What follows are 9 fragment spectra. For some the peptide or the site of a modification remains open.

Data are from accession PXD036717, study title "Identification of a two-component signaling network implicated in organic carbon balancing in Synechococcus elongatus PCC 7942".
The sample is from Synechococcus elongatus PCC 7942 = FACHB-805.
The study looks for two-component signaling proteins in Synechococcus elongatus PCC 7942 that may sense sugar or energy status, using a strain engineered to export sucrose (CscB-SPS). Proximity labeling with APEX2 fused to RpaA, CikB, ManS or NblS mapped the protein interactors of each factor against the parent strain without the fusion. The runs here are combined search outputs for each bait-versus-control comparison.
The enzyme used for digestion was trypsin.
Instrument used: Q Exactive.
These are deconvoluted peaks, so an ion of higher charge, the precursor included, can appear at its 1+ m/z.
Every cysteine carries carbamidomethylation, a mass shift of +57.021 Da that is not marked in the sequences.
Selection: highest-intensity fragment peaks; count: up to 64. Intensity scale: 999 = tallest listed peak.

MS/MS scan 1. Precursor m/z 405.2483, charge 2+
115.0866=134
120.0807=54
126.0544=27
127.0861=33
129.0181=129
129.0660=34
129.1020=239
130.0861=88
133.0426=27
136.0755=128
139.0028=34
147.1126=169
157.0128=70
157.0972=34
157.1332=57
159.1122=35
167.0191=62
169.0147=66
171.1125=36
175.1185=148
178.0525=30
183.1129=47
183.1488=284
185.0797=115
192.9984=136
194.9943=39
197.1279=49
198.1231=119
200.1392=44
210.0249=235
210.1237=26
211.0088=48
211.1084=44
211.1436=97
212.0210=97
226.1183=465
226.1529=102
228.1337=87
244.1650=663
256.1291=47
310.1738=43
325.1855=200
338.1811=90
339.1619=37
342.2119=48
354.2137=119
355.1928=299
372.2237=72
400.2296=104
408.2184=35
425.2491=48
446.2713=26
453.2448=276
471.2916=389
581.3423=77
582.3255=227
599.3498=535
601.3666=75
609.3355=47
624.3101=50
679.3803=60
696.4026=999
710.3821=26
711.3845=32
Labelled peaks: 147.1126 (y(1)), 244.1650 (y(2)), 372.2237 (y(3)), 471.2916 (y(4)), 599.3498 (y(5)), 696.4026 (y(6)), 211.1436 (b(2)), 129.1020 (y(1)-H2O), 130.0861 (y(1)-NH3), 226.1529 (y(2)-H2O), 354.2137 (y(3)-H2O), 355.1928 (y(3)-NH3), 582.3255 (y(5)-NH3), 679.3803 (y(6)-NH3), 183.1488 (a(2)), 198.1231 (internal PQ-CO), 200.1392 (internal QV-CO), 226.1183 (internal PQ), 228.1337 (internal QV), 325.1855 (internal PQV), 453.2448 (internal PQVQ)
Best candidate: LPQVQPK (high)
Modifications: none
Cleavages seen: 6 of 6

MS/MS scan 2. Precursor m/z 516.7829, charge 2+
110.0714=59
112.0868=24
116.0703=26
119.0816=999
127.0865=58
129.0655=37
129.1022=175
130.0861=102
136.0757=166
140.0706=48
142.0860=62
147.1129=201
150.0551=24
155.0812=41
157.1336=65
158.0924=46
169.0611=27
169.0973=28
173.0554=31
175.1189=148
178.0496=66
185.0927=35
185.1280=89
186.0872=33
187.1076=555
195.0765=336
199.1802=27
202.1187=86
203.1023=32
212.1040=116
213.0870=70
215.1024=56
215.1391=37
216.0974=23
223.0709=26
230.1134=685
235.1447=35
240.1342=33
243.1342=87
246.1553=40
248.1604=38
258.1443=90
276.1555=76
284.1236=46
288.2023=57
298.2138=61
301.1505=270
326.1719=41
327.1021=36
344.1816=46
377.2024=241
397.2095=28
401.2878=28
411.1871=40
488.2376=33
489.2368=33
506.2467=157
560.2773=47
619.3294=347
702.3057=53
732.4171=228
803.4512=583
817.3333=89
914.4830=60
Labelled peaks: 147.1129 (y(1)), 276.1555 (y(2)), 377.2024 (y(3)), 506.2467 (y(4)), 619.3294 (y(5)), 732.4171 (y(6)), 803.4512 (y(7)), 230.1134 (b(2)), 301.1505 (b(3)), 129.1022 (y(1)-H2O), 130.0861 (y(1)-NH3), 258.1443 (y(2)-H2O), 488.2376 (y(4)-H2O), 914.4830 (y(8)-NH3), 212.1040 (b(2)-H2O), 213.0870 (b(2)-NH3), 284.1236 (b(3)-NH3), 397.2095 (b(4)-NH3), 202.1187 (a(2)), 157.1336 (internal AI-CO), 185.1280 (internal AI), 215.1391 (internal LE-CO), 243.1342 (internal LE), 298.2138 (internal AIL), 326.1719 (internal LET-H2O), 344.1816 (internal LET)
Best candidate: TQAILETEK (high)
Modifications: none
Cleavages seen: 7 of 8

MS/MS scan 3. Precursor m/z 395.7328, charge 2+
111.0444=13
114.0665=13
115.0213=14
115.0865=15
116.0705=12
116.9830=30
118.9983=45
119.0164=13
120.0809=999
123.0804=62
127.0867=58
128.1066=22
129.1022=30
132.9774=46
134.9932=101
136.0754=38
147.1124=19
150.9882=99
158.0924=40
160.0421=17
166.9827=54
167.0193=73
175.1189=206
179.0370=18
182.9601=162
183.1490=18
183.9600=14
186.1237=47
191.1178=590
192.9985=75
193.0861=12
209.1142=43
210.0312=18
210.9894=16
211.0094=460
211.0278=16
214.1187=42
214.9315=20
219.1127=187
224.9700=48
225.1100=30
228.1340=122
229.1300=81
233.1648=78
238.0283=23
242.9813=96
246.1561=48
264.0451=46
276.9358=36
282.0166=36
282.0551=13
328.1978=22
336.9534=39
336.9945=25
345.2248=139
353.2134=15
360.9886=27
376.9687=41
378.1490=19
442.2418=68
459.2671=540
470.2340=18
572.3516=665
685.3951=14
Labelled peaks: 175.1189 (y(1)), 246.1561 (y(2)), 345.2248 (y(3)), 459.2671 (y(4)), 572.3516 (y(5)), 219.1127 (b(2)), 158.0924 (y(1)-NH3), 229.1300 (y(2)-NH3), 328.1978 (y(3)-NH3), 442.2418 (y(4)-NH3), 191.1178 (a(2)), 186.1237 (internal NV-CO), 214.1187 (internal NV), 228.1340 (internal IN), 120.0809 (F immonium)
Best candidate: AFINVAR (high)
Modifications: none
Cleavages seen: 5 of 6

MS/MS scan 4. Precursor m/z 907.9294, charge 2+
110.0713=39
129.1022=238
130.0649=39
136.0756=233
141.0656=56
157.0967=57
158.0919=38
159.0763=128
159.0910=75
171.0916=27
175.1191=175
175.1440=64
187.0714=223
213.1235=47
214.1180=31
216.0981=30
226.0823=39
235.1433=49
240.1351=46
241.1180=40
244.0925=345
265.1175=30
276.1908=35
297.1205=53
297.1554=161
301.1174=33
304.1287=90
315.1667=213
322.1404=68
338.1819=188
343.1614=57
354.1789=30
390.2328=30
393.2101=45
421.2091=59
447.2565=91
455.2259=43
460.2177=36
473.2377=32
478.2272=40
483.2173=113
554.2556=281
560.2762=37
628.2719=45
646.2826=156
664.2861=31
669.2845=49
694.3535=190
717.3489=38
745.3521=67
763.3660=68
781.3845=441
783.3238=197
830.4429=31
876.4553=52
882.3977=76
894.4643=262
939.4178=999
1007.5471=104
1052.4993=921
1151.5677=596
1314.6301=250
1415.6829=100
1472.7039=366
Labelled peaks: 175.1191 (y(1)), 338.1819 (y(2)), 554.2556 (y(4)), 669.2845 (y(5)), 783.3238 (y(6)), 882.3977 (y(7)), 939.4178 (y(8)), 1052.4993 (y(9)), 1151.5677 (y(10)), 1314.6301 (y(11)), 1415.6829 (y(12)), 1472.7039 (y(13)), 187.0714 (b(2)), 244.0925 (b(3)), 343.1614 (b(4)), 664.2861 (b(7)), 763.3660 (b(8)), 876.4553 (b(9)), 158.0919 (y(1)-NH3), 226.0823 (b(3)-H2O), 483.2173 (b(6)-H2O), 646.2826 (b(7)-H2O), 745.3521 (b(8)-H2O), 159.0763 (a(2)), 216.0981 (a(3)), 315.1667 (a(4)), 129.1022 (internal GV-CO), 157.0967 (internal GV), 214.1180 (internal VN), 265.1175 (internal TY), 304.1287 (internal GTY-H2O), 322.1404 (internal GTY), 421.2091 (internal VGTY), 136.0756 (Y immonium)
Best candidate: GEGVGTYVIGVNDSEYR (high)
Modifications: none
Cleavages seen: 14 of 16

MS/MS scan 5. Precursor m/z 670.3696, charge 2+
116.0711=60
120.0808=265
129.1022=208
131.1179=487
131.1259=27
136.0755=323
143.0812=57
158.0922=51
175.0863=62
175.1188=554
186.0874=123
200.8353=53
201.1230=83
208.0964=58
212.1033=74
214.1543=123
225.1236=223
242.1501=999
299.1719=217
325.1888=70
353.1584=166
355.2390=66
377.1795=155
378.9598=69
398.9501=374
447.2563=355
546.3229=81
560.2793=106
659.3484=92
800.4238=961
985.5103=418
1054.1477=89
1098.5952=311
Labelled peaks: 175.1188 (y(1)), 377.1795 (y(3)), 800.4238 (y(7)), 985.5103 (y(9)), 1098.5952 (y(10)), 242.1501 (b(2)), 355.2390 (b(3)), 158.0922 (y(1)-NH3), 225.1236 (b(2)-NH3), 214.1543 (a(2)), 186.0874 (internal GQ), 299.1719 (internal QIG), 325.1888 (internal PIN)
Best candidate: LQIGQPINVSDR (fairly high)
Modifications: none
Cleavages seen: 5 of 11

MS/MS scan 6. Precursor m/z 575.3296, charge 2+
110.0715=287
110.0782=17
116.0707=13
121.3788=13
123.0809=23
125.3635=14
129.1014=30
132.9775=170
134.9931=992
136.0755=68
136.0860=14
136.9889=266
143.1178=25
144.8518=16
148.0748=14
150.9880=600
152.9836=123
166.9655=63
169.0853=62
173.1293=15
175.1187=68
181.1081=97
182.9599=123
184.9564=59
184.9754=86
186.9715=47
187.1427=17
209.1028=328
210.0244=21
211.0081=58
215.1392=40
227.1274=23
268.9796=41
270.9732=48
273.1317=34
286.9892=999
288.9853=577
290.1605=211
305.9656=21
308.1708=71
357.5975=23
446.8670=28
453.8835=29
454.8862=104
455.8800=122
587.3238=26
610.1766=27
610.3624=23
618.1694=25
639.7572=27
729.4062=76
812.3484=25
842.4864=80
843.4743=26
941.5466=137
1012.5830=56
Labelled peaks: 175.1187 (y(1)), 587.3238 (y(5)), 729.4062 (y(7)), 842.4864 (y(8)), 941.5466 (y(9)), 1012.5830 (y(10)), 209.1028 (b(2)), 308.1708 (b(3)), 290.1605 (b(3)-H2O), 843.4743 (b(9)-H2O), 181.1081 (a(2)), 110.0715 (H immonium)
Best candidate: HAVLAALQGNR (high)
Modifications: none
Cleavages seen: 6 of 10

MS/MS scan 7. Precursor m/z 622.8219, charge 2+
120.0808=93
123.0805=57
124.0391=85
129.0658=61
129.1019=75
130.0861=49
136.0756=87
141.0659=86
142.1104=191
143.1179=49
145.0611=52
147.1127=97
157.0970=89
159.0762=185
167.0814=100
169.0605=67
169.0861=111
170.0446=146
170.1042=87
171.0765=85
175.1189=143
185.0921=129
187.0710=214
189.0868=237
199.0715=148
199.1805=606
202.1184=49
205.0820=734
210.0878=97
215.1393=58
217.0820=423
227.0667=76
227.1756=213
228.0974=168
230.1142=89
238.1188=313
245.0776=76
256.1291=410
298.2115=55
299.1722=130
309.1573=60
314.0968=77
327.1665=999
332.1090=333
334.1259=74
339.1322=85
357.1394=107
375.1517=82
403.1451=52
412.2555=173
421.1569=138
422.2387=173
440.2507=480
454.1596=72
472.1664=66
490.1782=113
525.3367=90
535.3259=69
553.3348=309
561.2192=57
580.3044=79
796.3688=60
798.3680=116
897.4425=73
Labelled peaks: 205.0820 (y(2)), 334.1259 (y(3)), 421.1569 (y(4)), 227.1756 (b(2)), 553.3348 (b(6)), 187.0710 (y(2)-H2O), 403.1451 (y(4)-H2O), 561.2192 (y(6)-H2O), 535.3259 (b(6)-H2O), 199.1805 (a(2)), 525.3367 (a(6)), 230.1142 (internal SAA), 238.1188 (internal PSA-H2O), 256.1291 (internal PSA), 314.0968 (internal SED-H2O), 327.1665 (internal PSAA), 332.1090 (internal SED), 375.1517 (internal GTSE), 440.2507 (internal PSAAI)
Best candidate: LLPSAAIGTSEDA (fairly high)
Modifications: none
Cleavages seen: 5 of 12

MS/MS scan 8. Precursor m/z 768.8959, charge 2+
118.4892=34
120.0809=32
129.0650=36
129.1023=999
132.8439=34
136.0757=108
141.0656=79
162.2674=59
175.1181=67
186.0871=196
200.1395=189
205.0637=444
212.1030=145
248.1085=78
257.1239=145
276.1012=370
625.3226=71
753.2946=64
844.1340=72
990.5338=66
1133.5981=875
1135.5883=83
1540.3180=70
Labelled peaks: 175.1181 (y(1)), 1133.5981 (y(11)), 205.0637 (b(2)), 276.1012 (b(3)), 141.0656 (b(2)-CH4SO), 212.1030 (b(3)-CH4SO), 248.1085 (a(3)), 129.0650 (internal GA), 200.1395 (internal AK), 120.0809 (F immonium)
Best candidate: M(ox)GAKPGDAFTISLGR (fairly high)
Modifications: oxidation on M1
Cleavages seen: 4 of 14

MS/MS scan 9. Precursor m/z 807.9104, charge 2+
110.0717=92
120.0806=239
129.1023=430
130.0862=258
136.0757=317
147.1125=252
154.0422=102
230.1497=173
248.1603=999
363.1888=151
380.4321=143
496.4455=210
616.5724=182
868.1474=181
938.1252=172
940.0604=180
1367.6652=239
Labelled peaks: 147.1125 (y(1)), 248.1603 (y(2)), 363.1888 (y(3)), 1367.6652 (b(12)), 129.1023 (y(1)-H2O), 130.0862 (y(1)-NH3), 230.1497 (y(2)-H2O), 120.0806 (F immonium), 136.0757 (Y immonium)
Best candidate: RGYLTQGFSEIDTK (low)